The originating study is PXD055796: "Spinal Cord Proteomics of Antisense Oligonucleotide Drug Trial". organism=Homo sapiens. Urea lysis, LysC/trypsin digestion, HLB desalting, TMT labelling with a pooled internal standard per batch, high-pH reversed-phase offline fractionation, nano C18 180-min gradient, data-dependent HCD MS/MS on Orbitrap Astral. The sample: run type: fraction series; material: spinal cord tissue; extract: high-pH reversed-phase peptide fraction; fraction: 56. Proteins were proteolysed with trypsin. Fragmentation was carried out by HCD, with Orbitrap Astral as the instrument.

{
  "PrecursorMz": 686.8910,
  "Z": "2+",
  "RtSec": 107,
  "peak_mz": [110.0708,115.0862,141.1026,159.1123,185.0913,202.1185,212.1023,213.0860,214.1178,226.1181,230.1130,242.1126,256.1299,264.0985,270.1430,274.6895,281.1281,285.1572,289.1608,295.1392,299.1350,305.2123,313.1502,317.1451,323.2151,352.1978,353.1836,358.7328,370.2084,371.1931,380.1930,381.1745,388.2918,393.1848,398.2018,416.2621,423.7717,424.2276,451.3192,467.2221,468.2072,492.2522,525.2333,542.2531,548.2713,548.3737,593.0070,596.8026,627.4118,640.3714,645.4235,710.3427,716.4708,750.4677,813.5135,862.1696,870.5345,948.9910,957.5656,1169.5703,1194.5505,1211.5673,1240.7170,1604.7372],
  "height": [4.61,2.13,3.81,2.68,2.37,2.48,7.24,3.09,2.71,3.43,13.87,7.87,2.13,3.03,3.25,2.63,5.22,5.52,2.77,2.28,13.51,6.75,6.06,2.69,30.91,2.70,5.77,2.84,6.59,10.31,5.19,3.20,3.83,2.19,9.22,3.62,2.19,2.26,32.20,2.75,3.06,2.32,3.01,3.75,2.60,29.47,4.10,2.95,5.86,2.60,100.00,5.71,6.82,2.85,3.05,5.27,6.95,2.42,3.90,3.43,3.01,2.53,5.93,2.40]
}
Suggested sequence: QTSVSGPAPPK[+304.2071]
Estimated probability: 99%
Mods: a TMTpro tag on K11
Chemical formula: C54[13C]7H102N14[15N]2O19
Calculated monoisotopic mass: 1371.7683 Da
Error: -0.6 ppm
Backbone bonds with an ion: 8 of 10
Source protein: Synapsin-1 (SYN1, P17600)
Protein's organism: Homo sapiens
Precursor neutral mass: 1371.767 Da
Peaks accounted for: a2 at 202.1185, b2-H2O at 212.1023, b2-NH3 at 213.0860, int GPA at 226.1181, b2 at 230.1130, int SGP at 242.1126, b3-H2O at 299.1350, cleaved tag at 305.2123, int SGPA at 313.1502, b3 at 317.1451, b4-H2O at 398.2018, y1 at 451.3192, b6-H2O at 542.2531, y2 at 548.3737, y3-H2O at 627.4118, y3 at 645.4235, b8-H2O at 710.3427, y5 at 813.5135, y6 at 870.5345, y7 at 957.5656